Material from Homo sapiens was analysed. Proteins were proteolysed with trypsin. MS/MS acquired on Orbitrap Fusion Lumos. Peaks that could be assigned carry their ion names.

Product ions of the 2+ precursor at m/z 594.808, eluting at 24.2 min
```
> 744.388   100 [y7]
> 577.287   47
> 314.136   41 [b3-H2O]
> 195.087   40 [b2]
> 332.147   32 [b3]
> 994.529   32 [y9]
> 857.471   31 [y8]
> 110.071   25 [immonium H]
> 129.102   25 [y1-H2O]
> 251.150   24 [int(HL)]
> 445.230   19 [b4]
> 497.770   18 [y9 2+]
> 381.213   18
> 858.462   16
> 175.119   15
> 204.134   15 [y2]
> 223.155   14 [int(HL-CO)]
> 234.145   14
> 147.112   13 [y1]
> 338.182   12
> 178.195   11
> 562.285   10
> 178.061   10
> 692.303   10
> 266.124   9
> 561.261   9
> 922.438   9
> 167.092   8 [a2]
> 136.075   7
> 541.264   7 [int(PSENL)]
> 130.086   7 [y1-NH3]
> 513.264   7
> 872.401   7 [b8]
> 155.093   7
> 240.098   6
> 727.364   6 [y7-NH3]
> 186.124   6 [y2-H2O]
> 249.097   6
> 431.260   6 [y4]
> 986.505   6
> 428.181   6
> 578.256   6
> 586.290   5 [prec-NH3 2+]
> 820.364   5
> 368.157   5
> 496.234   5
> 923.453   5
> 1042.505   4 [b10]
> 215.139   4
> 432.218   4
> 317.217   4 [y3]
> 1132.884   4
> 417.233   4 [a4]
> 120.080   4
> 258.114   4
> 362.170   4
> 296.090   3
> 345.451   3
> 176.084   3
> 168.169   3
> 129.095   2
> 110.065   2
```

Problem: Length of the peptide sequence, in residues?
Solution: Residues: 11.

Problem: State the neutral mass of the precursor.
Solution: 1187.601 Da = 2 × (m/z − 1.00728).

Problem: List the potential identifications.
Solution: GHHLPSENLGK (secure, 99%)

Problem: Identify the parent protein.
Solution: Torsin-1A-interacting protein 2 (TOR1AIP2, Q8NFQ8), residues 100 to 110.

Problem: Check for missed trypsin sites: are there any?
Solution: Zero missed sites.

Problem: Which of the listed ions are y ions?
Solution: y1, y2, y3, y4, y7, y8 and y9.

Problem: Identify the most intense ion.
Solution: That's y7 at m/z 744.388, in other words the last 7 residues (PSENLGK), charge 1+.